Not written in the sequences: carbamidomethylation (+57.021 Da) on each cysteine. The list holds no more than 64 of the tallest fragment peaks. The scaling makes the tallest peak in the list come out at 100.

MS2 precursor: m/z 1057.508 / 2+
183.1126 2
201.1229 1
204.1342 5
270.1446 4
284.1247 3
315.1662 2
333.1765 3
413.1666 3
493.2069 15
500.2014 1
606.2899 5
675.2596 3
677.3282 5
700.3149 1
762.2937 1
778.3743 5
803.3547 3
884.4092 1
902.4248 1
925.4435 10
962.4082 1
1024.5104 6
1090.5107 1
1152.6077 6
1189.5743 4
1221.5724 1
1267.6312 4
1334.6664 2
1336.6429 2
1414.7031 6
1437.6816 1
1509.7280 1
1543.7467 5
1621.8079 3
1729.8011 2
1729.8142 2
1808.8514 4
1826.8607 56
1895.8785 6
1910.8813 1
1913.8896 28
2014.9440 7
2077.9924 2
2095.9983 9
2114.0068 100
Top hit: VTSPGEEFDKVFTAICEGK
Assignment confidence: 0.99
Chemical formula: C93H144N22O32S | Theoretical neutral mass: 2113.0038 Da | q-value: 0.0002 | Precursor neutral mass: 2113.001 Da | Order taken from the database: G5-E6, G18-K19
Marked peaks: 183.11 b2-H2O, 201.12 b2, 204.13 y2, 270.14 b3-H2O, 284.12 int(PGE), 315.17 y3-H2O, 333.18 y3, 413.17 int(PGEE), 493.21 y4, 606.29 y5, 675.26 int(PGEEFD), 677.33 y6, 700.31 b7, 778.37 y7, 925.44 y8, 962.41 b9, 1024.51 y9, 1090.51 b10, 1152.61 y10, 1189.57 b11, 1267.63 y11, 1336.64 b12, 1414.70 y12, 1437.68 b13, 1543.75 y13, 1621.81 b15, 1729.81 y15, 1808.85 y16-H2O, 1826.86 y16, 1895.88 y17-H2O, 1910.88 b17, 1913.89 y17, 2014.94 y18, 2114.01 parent

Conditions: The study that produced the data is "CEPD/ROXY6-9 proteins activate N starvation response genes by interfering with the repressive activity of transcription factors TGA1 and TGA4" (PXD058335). The sample comes from Arabidopsis thaliana. Sample conditions: strain: Col-0; material: root; treatment: biotin 150 µM, 1 h; extract: streptavidin pull-down of biotinylated proteins. Proteolysis: trypsin. Run on Q Exactive HF. Fragment peaks have been charge-reduced to 1+ wherever their charge could be determined.